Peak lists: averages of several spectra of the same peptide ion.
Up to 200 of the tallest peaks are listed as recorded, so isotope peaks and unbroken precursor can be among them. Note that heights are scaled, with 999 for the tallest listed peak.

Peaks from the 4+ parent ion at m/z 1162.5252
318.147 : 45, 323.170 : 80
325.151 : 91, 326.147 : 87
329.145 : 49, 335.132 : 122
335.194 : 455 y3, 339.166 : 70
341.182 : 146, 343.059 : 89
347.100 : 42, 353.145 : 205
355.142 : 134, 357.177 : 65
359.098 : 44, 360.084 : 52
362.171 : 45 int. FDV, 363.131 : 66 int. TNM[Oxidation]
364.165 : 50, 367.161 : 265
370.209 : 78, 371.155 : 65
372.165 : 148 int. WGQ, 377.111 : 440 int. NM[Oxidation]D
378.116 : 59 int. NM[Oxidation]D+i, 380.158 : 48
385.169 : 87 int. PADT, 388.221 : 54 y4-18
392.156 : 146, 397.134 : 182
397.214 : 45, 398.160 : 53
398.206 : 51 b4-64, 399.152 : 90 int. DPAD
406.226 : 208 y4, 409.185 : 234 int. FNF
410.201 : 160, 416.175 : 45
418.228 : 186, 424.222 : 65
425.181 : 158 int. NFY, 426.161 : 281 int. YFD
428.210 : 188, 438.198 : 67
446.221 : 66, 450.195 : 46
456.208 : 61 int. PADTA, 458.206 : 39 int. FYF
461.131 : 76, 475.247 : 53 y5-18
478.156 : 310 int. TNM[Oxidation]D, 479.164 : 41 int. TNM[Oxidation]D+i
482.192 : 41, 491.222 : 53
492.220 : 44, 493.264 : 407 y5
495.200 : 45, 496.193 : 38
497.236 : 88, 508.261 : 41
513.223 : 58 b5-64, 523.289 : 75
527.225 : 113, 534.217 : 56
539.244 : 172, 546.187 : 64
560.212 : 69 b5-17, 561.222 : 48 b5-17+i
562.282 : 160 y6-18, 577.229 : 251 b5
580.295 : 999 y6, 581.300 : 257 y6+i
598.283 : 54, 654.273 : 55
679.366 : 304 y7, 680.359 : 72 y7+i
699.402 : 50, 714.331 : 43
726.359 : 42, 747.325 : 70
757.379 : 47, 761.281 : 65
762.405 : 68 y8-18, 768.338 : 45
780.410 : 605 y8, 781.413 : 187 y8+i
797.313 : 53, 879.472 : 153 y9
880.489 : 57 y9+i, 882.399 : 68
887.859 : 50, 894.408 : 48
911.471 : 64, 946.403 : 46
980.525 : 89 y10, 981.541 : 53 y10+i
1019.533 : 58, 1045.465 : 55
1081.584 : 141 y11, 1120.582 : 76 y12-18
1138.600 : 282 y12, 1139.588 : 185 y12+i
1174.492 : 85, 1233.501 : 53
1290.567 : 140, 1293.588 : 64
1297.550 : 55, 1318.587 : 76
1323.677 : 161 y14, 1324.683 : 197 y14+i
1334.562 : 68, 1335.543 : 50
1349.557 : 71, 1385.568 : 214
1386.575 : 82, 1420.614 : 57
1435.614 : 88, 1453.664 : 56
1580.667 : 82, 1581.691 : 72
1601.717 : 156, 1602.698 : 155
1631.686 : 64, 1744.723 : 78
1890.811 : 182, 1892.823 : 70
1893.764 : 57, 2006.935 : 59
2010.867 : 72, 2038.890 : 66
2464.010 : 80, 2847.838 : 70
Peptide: VTNM[Oxidation]DPADTATYYC[Carbamidomethyl]ARDMIFNFYFDVWGQGTTVTVSSASTK (confidence 70%); else VTNMDPADTATYYC[Carbamidomethyl]ARDM[Oxidation]IFNFYFDVWGQGTTVTVSSASTK (confidence 10%); else VTNMDPADTATYYC[Carbamidomethyl]ARDMIFNFYFDVW[Oxidation]GQGTTVTVSSASTK (confidence 5%)

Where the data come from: Fragmented using HCD.